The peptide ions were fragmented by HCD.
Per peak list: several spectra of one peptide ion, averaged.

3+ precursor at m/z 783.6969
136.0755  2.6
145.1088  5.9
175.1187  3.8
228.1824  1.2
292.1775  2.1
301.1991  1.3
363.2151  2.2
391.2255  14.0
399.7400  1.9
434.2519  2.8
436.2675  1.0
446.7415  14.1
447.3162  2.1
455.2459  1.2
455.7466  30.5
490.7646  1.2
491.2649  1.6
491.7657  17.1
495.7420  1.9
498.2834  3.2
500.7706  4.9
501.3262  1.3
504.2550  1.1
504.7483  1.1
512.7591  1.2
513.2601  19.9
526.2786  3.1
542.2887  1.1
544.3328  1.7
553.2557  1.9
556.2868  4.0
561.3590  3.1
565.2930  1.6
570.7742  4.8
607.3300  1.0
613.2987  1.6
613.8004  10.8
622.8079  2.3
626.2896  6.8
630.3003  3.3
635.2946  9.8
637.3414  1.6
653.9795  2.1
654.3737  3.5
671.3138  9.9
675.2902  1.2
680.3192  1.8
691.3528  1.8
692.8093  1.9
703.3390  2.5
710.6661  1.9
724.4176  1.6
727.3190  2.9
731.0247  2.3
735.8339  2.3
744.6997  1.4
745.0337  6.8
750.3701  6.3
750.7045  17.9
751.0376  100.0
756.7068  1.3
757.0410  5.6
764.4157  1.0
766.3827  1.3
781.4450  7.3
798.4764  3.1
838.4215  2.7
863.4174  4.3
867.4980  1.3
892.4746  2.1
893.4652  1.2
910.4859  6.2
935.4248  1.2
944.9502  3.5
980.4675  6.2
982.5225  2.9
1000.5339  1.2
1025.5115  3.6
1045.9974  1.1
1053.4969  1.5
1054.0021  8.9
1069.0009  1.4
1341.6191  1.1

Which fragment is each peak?
136.0755 is Imm-Y, 145.1088 is tag ion, 175.1187 is y1, 292.1775 is b1, 363.2151 is b2, 391.2255 is y5^2, 399.7400 is b4^2, 434.2519 is b5-H3PO4^2, 436.2675 is int(YK[iTRAQ4plex]), 446.7415 is y6-H2O^2, 447.3162 is y2, 455.7466 is y6^2, 491.7657 is b6-H3PO4^2, 498.2834 is a3, 504.2550 is y7-H2O^2, 504.7483 is y7-NH3^2, 513.2601 is y7^2, 526.2786 is b3, 544.3328 is y3-NH3, 556.2868 is b7-H3PO4^2, 561.3590 is y3, 570.7742 is y8^2, 607.3300 is int(GYNK[iTRAQ4plex]), 613.8004 is b8-H3PO4^2, 626.2896 is y9-H2O^2, 635.2946 is y9^2, 671.3138 is b9-H3PO4^2, 692.8093 is y10^2, 724.4176 is y4, 727.3190 is y11-H3PO4^2, 735.8339 is b10-H3PO4^2, 751.0376 is precursor-H3PO4^3, 764.4157 is y5-NH3, 781.4450 is y5, 798.4764 is b4, 863.4174 is y12-H3PO4^2, 867.4980 is b5-H3PO4, 892.4746 is y6-H2O, 893.4652 is y6-NH3, 910.4859 is y6, 944.9502 is y13-H3PO4^2, 980.4675 is y14-H3PO4^2, 982.5225 is b6-H3PO4, 1025.5115 is y7, 1341.6191 is b9-H3PO4

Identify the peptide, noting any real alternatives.
- [iTRAQ4plex]-FAYK[iTRAQ4plex]S[Phospho]DEDDEGYNK[iTRAQ4plex]R	near certain, 99%

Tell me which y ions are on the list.
y1, y2, y3, y4, y5, y6, y7, y8, y9 and y10.

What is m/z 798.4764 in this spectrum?
The signal at m/z 798.4764 corresponds to b4, namely the first 4 residues (FAYK), charge 1+.

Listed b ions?
b1, b2, b3 and b4.